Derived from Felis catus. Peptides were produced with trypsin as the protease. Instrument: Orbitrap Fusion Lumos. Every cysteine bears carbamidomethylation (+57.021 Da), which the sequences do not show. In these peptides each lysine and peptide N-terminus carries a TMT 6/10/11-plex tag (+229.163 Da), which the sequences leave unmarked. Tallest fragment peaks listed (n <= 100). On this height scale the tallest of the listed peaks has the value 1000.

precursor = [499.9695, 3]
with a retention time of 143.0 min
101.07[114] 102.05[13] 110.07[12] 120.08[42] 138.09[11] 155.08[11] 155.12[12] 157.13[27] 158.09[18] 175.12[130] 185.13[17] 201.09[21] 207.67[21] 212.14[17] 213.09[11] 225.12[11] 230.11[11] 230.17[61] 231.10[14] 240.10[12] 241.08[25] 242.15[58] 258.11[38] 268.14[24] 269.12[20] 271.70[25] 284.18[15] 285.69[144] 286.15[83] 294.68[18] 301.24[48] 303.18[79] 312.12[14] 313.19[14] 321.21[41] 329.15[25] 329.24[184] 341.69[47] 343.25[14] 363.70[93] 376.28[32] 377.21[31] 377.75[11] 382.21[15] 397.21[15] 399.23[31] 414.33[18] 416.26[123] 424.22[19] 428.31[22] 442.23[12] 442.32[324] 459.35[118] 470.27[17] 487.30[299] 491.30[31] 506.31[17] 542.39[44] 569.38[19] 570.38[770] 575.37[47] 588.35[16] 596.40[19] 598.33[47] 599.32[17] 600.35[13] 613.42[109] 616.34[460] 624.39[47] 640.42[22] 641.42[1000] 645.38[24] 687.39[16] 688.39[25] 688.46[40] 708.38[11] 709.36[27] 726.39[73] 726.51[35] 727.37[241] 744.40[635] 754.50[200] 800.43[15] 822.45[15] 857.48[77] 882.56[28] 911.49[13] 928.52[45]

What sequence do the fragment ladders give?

The precursor at m/z 499.9695 with charge 3+ has a neutral mass of 1496.887 Da.

y series, C-terminal residue first, counted from water plus a proton (19.018):
y1 175.12: +156.10 = R
y2 303.18: +128.06 = Q
y3 416.26: +113.08 = L/I
y4 487.30: +71.04 = A
y5 616.34: +129.04 = E
y6 744.40: +128.06 = Q
y7 857.48: +113.08 = L/I
y8 928.52: +71.04 = A
How far from the last y ion to MH+? 569.37 = a stretch that the mass alone does not identify

b ladder, read from the N-terminal end, beginning with a proton (1.007):
b1 329.24: +328.23 = V with the terminal +229.16
b2 442.32: +113.08 = L/I
b3 570.38: +128.06 = Q
b4 641.42: +71.04 = A
b5 754.50: +113.08 = L/I
b6 882.56: +128.06 = Q

Result: VIQALQEALQR, 1496.888 Da (calculated). The steps do not tell L from I, so the letters chosen there are not shown by the ladders.

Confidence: 0.99
Explained peaks:
- 175.12: y1+
- 303.18: y2+
- 416.26: y3+
- 487.30: y4+
- 616.34: y5+
- 744.40: y6+
- 857.48: y7+
- 928.52: y8+
- 329.24: b1+
- 442.32: b2+
- 570.38: b3+
- 641.42: b4+
- 754.50: b5+
- 882.56: b6+
- 158.09: y1-NH3+
- 286.15: y2-NH3+
- 399.23: y3-NH3+
- 470.27: y4-NH3+
- 598.33: y5-H2O+
- 599.32: y5-NH3+
- 726.39: y6-H2O+
- 727.37: y6-NH3+
- 363.70: y6-H2O++
- 911.49: y8-NH3+
- 624.39: b4-NH3+
- 301.24: a1+
- 414.33: a2+
- 542.39: a3+
- 613.42: a4+
- 726.51: a5+
- 157.13: internal AL-CO
- 185.13: internal AL
- 201.09: internal EA
- 230.11: internal QE-CO
- 240.10: internal QE-H2O
- 242.15: internal IQ
- 258.11: internal QE
- 313.19: internal IQA
- 329.15: internal QEA
- 442.23: internal ALQE
- 101.07: Q immonium
- 102.05: E immonium
- 230.17: intact tag